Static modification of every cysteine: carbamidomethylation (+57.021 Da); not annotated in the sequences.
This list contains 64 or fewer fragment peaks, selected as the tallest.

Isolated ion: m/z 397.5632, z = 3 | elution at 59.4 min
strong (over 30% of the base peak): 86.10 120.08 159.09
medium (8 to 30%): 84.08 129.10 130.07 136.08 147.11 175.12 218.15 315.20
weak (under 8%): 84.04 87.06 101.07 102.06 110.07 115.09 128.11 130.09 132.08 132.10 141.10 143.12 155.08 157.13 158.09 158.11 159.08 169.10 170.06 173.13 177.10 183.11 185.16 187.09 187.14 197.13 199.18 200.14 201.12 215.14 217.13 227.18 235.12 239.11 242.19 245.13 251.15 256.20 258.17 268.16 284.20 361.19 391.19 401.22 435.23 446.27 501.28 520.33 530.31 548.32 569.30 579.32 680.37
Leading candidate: LKGFPFWPAK
Confidence in the match: confident, 99%
Modifications: none
Elemental formula: C62H87N13O11
Cleavages seen: 6 of 9
Protein match: MYND-type zinc finger-containing chromatin reader ZMYND8 (ZMYND8, Q9ULU4)
Position in protein: 285-294
Precursor neutral mass: 1189.668 Da
Marked peaks: imm. K-NH3 (84.08), imm. L/I (86.10), imm. F (120.08), y(1)-H2O (129.10), y(1)-NH3 (130.09), b(3)-H2O^2+ (141.10), y(1) (147.11), y(3)^2+ (158.11), imm. W (159.09), internal PA (169.10), y(2)-H2O (200.14), y(2)-NH3 (201.12), internal FP-CO (217.13), y(2) (218.15), b(2) (242.19), internal FP (245.13), y(3) (315.20), b(4) (446.27), y(4) (501.28)

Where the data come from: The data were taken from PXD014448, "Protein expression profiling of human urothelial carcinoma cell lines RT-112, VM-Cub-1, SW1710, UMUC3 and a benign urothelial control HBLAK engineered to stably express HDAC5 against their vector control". The sample originates from Homo sapiens. Sample details: strain: VM-CUB-1; material: cultured cells; genotype: empty vector control; health: urothelial carcinoma; medium: DMEM GlutaMAX with 10% fetal calf serum. Protease used: trypsin. MS/MS on Q Exactive, fragmentation by HCD.